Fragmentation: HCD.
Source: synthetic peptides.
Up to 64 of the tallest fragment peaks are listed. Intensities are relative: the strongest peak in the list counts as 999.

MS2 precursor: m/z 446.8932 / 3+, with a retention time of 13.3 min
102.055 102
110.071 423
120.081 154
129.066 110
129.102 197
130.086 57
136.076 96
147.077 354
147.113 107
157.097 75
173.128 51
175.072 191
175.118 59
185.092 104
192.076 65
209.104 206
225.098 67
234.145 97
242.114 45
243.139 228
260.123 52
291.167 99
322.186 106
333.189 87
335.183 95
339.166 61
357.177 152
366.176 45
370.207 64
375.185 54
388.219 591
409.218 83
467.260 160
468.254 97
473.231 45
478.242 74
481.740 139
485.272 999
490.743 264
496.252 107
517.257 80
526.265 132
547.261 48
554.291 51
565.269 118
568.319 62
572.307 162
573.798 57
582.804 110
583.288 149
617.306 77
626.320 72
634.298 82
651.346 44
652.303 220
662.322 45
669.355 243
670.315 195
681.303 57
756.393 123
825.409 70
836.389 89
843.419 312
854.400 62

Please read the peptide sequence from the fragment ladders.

The neutral mass calculated from the precursor m/z 446.8932 and charge 3+ is 1337.658 Da.

y ladder (C-terminus first), start = water + proton (19.018):
y1 147.113: +128.095 = K
y2 234.145: +87.032 = S
y3 291.167: +57.022 = G
y4 388.219: +97.052 = P
y5 485.272: +97.053 = P
y6 572.307: +87.035 = S
y7 669.355: +97.048 = P
y8 756.393: +87.038 = S
y9 843.419: +87.026 = S
From the last y ion to the intact peptide (MH+): 495.25 = a gap (residues unknown)

b ladder from the N-terminus, baseline proton = 1.007:
b2 175.072: +174.065 = maybe S + S
b ion 496.252: +321.180 = a gap (residues unknown)
b ion 583.288: +87.036 = S
b ion 670.315: +87.027 = S
b ion 854.400: +184.085 = perhaps P + S (order unknown)

Putting the steps together: [gap 174.065][gap 321.180]SSPSPPGSK. This is not a full sequence.

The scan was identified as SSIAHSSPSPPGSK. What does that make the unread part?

174.065: SS, 174.064 by calculation
321.180: IAH, 321.180 by calculation
Its calculated mass is 1337.658 Da, and the precursor gives 1337.658.

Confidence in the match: 99%
Fragment ions: y5 (485.272) | y4 (388.219) | imm H (110.071) | a2 (147.077) | y9 (843.419) | y10^2 (490.743) | y7 (669.355) | y5^2 (243.139) | b7-H2O (652.303) | internal AH (209.104) | y1-H2O (129.102) | b7 (670.315) | b2 (175.072) | y6 (572.307) | y5-H2O (467.260) | b6 (583.288) | y10-H2O^2 (481.740) | y11^2 (526.265) | y8 (756.393) | b6-H2O (565.269) | y12^2 (582.804) | y1 (147.113) | b5 (496.252) | internal IAH (322.186) | internal SP (185.092) | y3 (291.167) | a5 (468.254) | y2 (234.145) | y7^2 (335.183) | b9-H2O (836.389) | internal SIAH (409.218) | y11-H2O^2 (517.257) | internal SP-CO (157.097) | b5-H2O (478.242) | y13^2 (626.320) | y9-H2O (825.409) | internal HS (225.098) | y4-H2O (370.207) | b9 (854.400) | internal SPPG (339.166) | y1-NH3 (130.086) | y12-H2O^2 (573.798) | b8-H2O^2 (375.185) | y6-H2O (554.291) | internal PGS (242.114) | y7-H2O (651.346)